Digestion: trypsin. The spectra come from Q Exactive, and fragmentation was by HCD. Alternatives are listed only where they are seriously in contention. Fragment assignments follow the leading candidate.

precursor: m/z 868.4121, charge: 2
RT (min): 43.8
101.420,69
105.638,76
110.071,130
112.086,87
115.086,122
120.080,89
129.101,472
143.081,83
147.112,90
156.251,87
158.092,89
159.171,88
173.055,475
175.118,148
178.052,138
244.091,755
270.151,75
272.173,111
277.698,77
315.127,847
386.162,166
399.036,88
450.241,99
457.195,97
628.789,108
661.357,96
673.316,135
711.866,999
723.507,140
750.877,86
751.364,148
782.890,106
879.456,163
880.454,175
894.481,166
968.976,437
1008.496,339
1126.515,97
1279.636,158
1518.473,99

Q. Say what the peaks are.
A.
175.118	y1
450.241	y3
751.364	y6
879.456	y7
1008.496	y8
1279.636	y11
173.055	b1
244.091	b2
315.127	b3
386.162	b4
457.195	b5
158.092	y1-NH3
115.086	int. AA-CO
143.081	int. AA
112.086	Imm-R-NH3
120.080	Imm-F
880.454	y7 isotope

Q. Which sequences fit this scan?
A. [Carbamyl]-EAAAAGDVEKATEFQR
Reliability: 0.90

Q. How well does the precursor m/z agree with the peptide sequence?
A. The calculated value is m/z 868.4159, and the resulting error is -4.4 ppm.

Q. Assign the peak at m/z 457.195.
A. The signal at m/z 457.195 is annotated b5: the first 5 residues (EAAAA), charge 1+.

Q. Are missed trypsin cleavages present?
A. 1 (after K10).

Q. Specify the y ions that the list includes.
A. y1, y3, y6, y7, y8 and y11.